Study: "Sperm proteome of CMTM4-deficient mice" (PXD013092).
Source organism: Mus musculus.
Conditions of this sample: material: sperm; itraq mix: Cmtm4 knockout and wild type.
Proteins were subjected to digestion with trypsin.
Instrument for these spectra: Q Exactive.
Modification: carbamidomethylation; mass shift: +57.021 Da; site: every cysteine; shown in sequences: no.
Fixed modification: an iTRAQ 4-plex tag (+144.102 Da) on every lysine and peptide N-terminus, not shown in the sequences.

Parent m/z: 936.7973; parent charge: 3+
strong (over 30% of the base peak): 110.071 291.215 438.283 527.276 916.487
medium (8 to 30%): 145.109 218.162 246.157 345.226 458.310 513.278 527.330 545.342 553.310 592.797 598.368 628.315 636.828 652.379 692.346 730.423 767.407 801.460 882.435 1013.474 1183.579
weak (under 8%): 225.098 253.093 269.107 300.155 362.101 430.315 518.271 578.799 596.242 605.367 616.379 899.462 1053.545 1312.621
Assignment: TVLSANADHMAQIEGLMDDVDFK (prob. 0.99)
Chemical formula: C115[13C]6H194N30[15N]2O40S2 | Calculated mass: 2807.3714 Da | Mass error: -0.5 ppm | Intensity explained: 93% | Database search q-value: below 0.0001 | Protein match: Hypoxia up-regulated protein 1 (Hyou1, Q9JKR6) | Residues: 318-340 | Organism: Mus musculus | Residues the ladder does not order: G15-L16
Identified fragments:
110.071  H immonium
145.109  intact tag
218.162  a1
225.098  DH-CO internal
246.157  b1
253.093  DH internal
269.107  HM internal
291.215  y1
300.155  IEG internal
345.226  b2
362.101  MDD internal
430.315  a3
438.283  y2
458.310  b3
518.271  b9-H2O 2+
527.276  b9 2+
527.330  b4-H2O
545.342  b4
553.310  y3
592.797  b10 2+
598.368  b5-H2O
616.379  b5
628.315  b11 2+
652.379  y4
692.346  b12 2+
730.423  b6
767.407  y5
801.460  b7
882.435  y6
899.462  b8-NH3
916.487  b8
1013.474  y7
1053.545  b9
1183.579  y9
1312.621  y10